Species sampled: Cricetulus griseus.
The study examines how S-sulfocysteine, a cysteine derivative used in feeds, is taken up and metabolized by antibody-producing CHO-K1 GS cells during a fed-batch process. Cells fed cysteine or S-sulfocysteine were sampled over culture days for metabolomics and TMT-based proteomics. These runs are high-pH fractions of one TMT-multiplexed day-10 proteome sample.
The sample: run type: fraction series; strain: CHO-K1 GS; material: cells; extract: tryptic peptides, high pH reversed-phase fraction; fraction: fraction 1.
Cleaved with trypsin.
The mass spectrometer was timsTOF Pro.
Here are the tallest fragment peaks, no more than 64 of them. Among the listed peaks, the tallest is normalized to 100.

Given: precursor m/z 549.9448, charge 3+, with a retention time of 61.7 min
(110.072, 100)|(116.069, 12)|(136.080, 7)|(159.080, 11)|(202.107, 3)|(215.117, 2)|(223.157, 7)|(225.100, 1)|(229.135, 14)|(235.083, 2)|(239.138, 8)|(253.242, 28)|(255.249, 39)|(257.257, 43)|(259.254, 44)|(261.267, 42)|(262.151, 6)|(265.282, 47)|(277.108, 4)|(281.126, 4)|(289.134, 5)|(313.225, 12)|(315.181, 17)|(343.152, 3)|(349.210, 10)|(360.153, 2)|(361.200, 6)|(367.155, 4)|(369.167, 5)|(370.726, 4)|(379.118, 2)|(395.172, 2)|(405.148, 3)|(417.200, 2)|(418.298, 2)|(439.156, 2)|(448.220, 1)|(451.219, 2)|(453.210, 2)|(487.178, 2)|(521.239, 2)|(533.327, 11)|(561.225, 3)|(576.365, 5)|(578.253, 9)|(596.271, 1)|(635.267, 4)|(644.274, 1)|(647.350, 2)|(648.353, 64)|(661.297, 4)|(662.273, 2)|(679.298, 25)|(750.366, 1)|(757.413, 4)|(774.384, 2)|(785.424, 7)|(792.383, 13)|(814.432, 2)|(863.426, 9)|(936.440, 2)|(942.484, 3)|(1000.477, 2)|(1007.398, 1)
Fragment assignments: imm H 110.072; y2 262.151; y3-NH3 360.153; b1 418.298; DDHA internal 439.156; y5 521.239; b2 533.327; y6-NH3 561.225; y6 578.253; b3 648.353; y7-H2O 661.297; y7-NH3 662.273; y7 679.298; a4 757.413; y8-H2O 774.384; b4 785.424; y8 792.383; y9 863.426; y10 1000.477
Sequences that fit:
* (tmtpro)-LDDHAITGGSDSR - firm, 99%
PTMs: a TMTpro tag on the N-terminus
Monoisotopic mass: 1646.8185 Da
Precursor error: -3.6 ppm
Matched intensity: 39%
Bond coverage: 9 of 12
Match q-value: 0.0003